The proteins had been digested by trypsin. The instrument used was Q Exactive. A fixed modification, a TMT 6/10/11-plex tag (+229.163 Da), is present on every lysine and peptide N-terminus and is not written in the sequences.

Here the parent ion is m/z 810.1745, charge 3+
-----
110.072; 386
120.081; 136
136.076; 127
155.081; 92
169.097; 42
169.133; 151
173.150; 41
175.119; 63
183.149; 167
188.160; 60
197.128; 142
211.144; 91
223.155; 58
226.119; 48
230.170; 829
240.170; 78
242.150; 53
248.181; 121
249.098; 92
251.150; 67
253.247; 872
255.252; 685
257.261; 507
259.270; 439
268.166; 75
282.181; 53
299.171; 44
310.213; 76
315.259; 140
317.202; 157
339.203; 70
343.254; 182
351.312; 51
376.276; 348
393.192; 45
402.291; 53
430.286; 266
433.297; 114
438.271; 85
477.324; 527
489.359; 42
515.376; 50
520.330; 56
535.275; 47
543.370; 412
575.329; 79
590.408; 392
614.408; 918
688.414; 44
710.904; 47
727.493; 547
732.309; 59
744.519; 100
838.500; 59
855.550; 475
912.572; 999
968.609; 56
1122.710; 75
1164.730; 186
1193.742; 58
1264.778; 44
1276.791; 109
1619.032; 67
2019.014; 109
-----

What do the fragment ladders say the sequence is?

The neutral mass of the precursor (m/z 810.1745, 3+) is 2427.502 Da.

Beginning at water plus a proton (19.018), read the y ions from the C-terminus:
y1 376.276: +357.258 = K(+229.16)
y2 477.324: +101.048 = T
y3 590.408: +113.084 = L/I
y? 968.609: +378.201 = an unresolved gap
y? 1164.730: +196.121 = a mass that would fit P + V
Remainder from the last y ion to MH+: 1263.78 = an unresolved gap

b series, read from the N-terminus, starting from a proton (1.007):
b1 317.202: +316.195 = S with the terminal +229.16
b2 430.286: +113.084 = L/I
b3 543.370: +113.084 = L/I
b4 614.408: +71.038 = A
b5 727.493: +113.085 = L/I
b6 855.550: +128.057 = Q
b7 912.572: +57.022 = G
b9 1122.710: +210.138 = a mass that would fit L/I + P
b10 1193.742: +71.032 = A
b11 1264.778: +71.036 = A

Putting the steps together: SLLALQG{210.138}AA{196.121}{378.201}LTK. This is not a full sequence. I and L are not distinguished.

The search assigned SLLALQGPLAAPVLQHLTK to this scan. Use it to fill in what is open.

Gap 210.138 -> PL (210.137)
Gap 196.121 -> PV (196.121)
Gap 378.201 -> LQH (378.202)
Its calculated mass is 2427.498 Da, and the precursor gives 2427.502.

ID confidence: 0.99
Fragment annotation: imm. H 110.072 | int. GP 155.081 | int. AP 169.097 | int. PV-CO 169.133 | int. PL-CO 183.149 | int. PV 197.128 | int. PL 211.144 | int. HL-CO 223.155 | whole tag 230.170 | int. LQ 242.150 | int. HL 251.150 | int. GPL 268.166 | int. PLA 282.181 | int. LQG 299.171 | int. PVL 310.213 | b1 317.202 | int. GPLA 339.203 | y1 376.276 | a2 402.291 | b2 430.286 | int. PVLQ 438.271 | y2 477.324 | a3 515.376 | b3 543.370 | int. PVLQH 575.329 | y3 590.408 | b4 614.408 | int. PVLQHL 688.414 | b5 727.493 | y5-NH3 838.500 | b6 855.550 | b7 912.572 | y6 968.609 | b9 1122.710 | y8 1164.730 | b10 1193.742 | b11 1264.778